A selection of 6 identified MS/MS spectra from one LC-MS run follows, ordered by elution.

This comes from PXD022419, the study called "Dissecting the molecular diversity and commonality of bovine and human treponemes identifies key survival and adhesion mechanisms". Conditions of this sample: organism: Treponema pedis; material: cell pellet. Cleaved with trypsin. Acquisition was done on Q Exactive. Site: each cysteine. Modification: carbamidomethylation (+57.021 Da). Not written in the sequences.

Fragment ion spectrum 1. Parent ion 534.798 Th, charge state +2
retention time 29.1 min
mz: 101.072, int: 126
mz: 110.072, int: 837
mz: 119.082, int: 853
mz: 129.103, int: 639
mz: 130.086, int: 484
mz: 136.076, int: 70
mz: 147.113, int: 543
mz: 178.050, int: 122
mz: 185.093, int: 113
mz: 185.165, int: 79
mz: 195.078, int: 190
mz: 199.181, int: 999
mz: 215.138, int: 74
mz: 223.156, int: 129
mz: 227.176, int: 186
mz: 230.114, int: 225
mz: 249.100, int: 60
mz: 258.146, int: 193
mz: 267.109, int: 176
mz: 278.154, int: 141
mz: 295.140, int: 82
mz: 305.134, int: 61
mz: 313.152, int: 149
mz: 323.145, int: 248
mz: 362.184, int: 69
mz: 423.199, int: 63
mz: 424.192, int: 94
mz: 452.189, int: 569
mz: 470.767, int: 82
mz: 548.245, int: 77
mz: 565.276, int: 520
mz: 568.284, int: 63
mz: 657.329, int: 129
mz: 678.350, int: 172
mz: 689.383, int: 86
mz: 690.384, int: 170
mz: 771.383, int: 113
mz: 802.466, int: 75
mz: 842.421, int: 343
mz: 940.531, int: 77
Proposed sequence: LIANHEIMK
Posterior probability: 99%
Alternatives: nothing close
Calculated monoisotopic mass: 1067.5798 Da | Residues the ladder does not order: N4-I7
Explained peaks: 199.18 [a2], 110.07 [Imm-H], 129.10 [y1-18], 452.19 [internal-ANHE], 147.11 [y1], 130.09 [y1-17], 842.42 [y7], 323.15 [internal-ANH], 227.18 [b2], 267.11 [internal-HE], 278.15 [y2], 771.38 [y6], 249.10 [internal-HE-18]

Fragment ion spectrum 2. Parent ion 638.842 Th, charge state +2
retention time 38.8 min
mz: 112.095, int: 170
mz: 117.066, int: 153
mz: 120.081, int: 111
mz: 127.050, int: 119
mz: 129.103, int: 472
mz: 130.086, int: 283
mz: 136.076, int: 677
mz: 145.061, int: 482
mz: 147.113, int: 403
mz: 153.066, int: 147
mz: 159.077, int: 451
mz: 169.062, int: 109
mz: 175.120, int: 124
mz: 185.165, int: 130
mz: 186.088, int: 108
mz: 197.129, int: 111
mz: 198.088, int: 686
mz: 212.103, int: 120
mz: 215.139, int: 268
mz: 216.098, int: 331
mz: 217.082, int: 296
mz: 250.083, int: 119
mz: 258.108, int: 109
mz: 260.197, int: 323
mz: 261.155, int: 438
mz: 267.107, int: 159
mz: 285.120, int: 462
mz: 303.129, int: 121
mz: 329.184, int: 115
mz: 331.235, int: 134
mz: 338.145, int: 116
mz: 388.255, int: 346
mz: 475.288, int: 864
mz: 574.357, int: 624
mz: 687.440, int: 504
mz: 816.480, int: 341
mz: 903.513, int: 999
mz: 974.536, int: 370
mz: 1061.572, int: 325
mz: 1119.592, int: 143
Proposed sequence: GSASASEIVSGALK
Posterior probability: 99%
Alternatives: nothing close
Calculated monoisotopic mass: 1275.6670 Da | Residues the ladder does not order: G1-S2
Explained peaks: 903.51 [y9], 475.29 [y5], 198.09 [b3-18], 574.36 [y6], 687.44 [y7], 145.06 [b2], 129.10 [y1-18], 285.12 [b4-18], 159.08 [internal-SA], 147.11 [y1], 388.26 [y4], 816.48 [y8], 216.10 [b3], 260.20 [y2], 217.08 [internal-SE], 130.09 [y1-17], 117.07 [a2], 331.24 [y3], 303.13 [b4], 127.05 [b2-18], 329.18 [internal-SGAL]

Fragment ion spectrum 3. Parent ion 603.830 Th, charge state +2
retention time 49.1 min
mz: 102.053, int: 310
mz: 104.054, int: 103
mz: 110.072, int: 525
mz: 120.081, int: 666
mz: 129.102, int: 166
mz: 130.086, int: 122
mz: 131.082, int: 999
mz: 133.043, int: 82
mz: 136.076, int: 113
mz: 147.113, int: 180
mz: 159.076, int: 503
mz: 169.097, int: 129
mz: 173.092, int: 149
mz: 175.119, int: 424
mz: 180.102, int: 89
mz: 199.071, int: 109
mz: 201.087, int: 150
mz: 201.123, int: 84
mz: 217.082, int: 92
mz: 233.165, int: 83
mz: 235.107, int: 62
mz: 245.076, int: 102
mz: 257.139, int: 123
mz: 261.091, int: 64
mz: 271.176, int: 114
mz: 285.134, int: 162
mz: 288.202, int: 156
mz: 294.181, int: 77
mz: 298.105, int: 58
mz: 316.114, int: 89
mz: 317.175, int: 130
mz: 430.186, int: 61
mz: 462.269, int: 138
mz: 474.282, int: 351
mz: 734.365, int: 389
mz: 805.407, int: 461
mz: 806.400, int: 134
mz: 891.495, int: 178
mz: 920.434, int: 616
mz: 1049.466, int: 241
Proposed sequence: DTVNAAIAYIR
Posterior probability: 90%
Alternatives: nothing close
Calculated monoisotopic mass: 1205.6404 Da | Residues the ladder does not order: D1-T2, A5-Y9
Explained peaks: 175.12 [y1], 891.50 [y8], 288.20 [y2], 271.18 [y2-17], 136.08 [Imm-Y], 199.07 [b2-18], 217.08 [b2], 430.19 [b4]
Another precursor seems to contribute: SAEDAMEWIR (2+, m/z 604.27): 159.08 [b2], 474.28 [y3], 734.37 [y5], 920.43 [y7], 1049.47 [y8]

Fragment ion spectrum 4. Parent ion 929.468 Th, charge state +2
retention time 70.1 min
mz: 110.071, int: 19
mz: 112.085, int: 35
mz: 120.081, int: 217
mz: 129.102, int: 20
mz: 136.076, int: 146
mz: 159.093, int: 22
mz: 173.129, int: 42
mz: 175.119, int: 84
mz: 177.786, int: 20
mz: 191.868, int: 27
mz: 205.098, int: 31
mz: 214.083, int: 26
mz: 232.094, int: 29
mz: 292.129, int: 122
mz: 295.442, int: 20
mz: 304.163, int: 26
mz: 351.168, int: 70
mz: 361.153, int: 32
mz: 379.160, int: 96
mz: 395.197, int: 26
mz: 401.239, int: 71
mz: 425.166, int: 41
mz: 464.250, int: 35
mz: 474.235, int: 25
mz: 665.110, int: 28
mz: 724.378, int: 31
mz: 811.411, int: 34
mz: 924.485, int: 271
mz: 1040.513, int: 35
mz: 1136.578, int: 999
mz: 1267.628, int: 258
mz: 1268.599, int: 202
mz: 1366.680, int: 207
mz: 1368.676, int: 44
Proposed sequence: LSSGFVMPDLSLYAAMR
Posterior probability: 90%
Alternatives: nothing close
Calculated monoisotopic mass: 1856.9165 Da | Residues the ladder does not order: L1-F5, P8-D9, L12-M16
Explained peaks: 1136.58 [y10], 924.49 [y8], 1267.63 [y11], 120.08 [Imm-F], 1366.68 [y12], 136.08 [Imm-Y], 292.13 [internal-SGF], 379.16 [internal-SSGF], 175.12 [y1], 173.13 [a2], 811.41 [y7], 724.38 [y6], 205.10 [internal-GF], 232.09 [internal-SSG], 214.08 [internal-SSG-18], 304.16 [internal-GFV], 474.24 [b5-18]

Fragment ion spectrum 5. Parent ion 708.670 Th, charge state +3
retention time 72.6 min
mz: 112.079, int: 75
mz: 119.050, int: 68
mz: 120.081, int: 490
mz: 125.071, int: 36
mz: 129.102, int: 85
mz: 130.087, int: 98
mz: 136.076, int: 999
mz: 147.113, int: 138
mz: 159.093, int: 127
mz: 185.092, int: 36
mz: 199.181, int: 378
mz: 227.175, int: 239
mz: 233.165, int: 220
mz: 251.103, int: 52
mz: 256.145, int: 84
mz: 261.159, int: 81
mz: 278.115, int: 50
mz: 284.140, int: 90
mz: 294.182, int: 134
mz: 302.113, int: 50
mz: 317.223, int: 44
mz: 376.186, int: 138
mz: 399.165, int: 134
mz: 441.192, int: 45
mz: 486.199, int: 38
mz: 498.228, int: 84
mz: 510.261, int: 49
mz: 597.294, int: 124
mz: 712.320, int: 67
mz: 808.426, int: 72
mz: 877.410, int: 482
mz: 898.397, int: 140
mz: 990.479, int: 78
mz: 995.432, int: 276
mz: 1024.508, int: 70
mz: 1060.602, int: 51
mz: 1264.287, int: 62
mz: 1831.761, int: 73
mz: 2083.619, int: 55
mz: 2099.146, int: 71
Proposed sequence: LLFIDYNYSPWDSSEFK
Posterior probability: 99%
Alternatives: nothing close
Calculated monoisotopic mass: 2122.9888 Da | Residues the ladder does not order: F3-S9, S14-E15
Explained peaks: 136.08 [Imm-Y], 120.08 [Imm-F], 199.18 [a2], 995.43 [y8], 227.18 [b2], 233.17 [internal-LF-28], 898.40 [y7], 147.11 [y1], 376.19 [internal-FID], 294.18 [y2], 399.17 [internal-PWD], 159.09 [Imm-W], 597.29 [y5], 130.09 [y1-17], 284.14 [internal-PW], 129.10 [y1-18], 256.15 [internal-PW-28], 498.23 [y8^2], 261.16 [internal-LF], 1024.51 [b8-18], 712.32 [y6], 251.10 [internal-YS], 278.12 [internal-YN], 302.11 [internal-WD], 510.26 [y4], 441.19 [y7-17^2], 486.20 [internal-SPWD], 185.09 [internal-SP]

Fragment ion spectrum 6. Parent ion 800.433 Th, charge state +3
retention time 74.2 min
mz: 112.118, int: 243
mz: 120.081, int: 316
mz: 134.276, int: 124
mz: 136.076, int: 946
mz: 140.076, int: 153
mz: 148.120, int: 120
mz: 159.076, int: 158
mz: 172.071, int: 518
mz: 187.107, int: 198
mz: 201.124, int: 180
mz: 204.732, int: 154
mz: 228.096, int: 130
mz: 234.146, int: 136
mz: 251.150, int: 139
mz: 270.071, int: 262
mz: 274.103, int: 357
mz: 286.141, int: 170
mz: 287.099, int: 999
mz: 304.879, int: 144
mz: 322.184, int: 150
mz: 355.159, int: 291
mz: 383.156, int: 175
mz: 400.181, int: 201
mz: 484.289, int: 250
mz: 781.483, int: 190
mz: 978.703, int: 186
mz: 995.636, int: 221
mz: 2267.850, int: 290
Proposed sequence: GNDLISADYSQIELVLLAHLSK
Posterior probability: 90%
Alternatives: nothing close
Calculated monoisotopic mass: 2398.2744 Da | Residues the ladder does not order: G1-N2, I5-V15, L16-A18, H19-L20, S21-K22
Explained peaks: 287.10 [b3], 136.08 [Imm-Y], 172.07 [b2], 274.10 [internal-SAD], 270.07 [b3-17], 484.29 [y4], 400.18 [b4], 781.48 [y7], 201.12 [internal-IS], 383.16 [b4-17], 159.08 [internal-SA], 251.15 [internal-HL], 234.15 [y2]